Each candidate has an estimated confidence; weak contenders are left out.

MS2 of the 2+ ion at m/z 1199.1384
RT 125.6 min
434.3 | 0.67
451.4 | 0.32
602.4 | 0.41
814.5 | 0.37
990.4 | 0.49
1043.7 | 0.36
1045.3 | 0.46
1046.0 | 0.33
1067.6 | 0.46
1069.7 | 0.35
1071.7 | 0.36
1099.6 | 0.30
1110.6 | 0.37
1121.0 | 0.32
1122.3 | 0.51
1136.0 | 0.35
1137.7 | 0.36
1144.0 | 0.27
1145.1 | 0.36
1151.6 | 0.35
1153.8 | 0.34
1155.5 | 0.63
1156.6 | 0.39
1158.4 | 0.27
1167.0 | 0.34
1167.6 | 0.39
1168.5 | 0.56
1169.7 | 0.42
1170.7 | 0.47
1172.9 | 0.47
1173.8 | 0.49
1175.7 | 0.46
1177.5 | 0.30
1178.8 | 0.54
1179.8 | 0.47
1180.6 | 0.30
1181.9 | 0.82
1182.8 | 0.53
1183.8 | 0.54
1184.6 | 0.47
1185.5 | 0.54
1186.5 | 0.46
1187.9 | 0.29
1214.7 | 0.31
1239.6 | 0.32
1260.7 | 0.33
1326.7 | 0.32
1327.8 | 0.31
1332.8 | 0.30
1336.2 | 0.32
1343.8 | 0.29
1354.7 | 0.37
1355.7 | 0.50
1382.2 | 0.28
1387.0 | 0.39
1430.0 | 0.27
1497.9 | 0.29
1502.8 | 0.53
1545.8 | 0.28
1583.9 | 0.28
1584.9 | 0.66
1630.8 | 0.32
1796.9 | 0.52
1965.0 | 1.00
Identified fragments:
* 1043.7 = y9
* 1326.7 = y12
* 1583.9 = y15
* 434.3 = b1
* 602.4 = b3
* 814.5 = b5
* 1071.7 = b8
* 1354.7 = b11
* 1327.8 = y12 13C
Ranking:
  (tmtpro)-EPAPDSGLLGLFQGQNSLLH | 90%
Modifications: a TMTpro tag on the N-terminus; Formula: C101[13C]7H170N26[15N]2O33; Precursor error: -1.6 ppm; Bonds covered: 5 of 19; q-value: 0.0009; From protein: Isochorismatase domain-containing protein 2 (ISOC2, Q96AB3); Taxon: Homo sapiens; Precursor neutral mass: 2396.262 Da

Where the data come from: Source organism: Homo sapiens. enzyme=trypsin. Instrument = Orbitrap Fusion Lumos; fragmentation = CID. Low-resolution MS/MS; allow 0.5 m/z on fragment masses.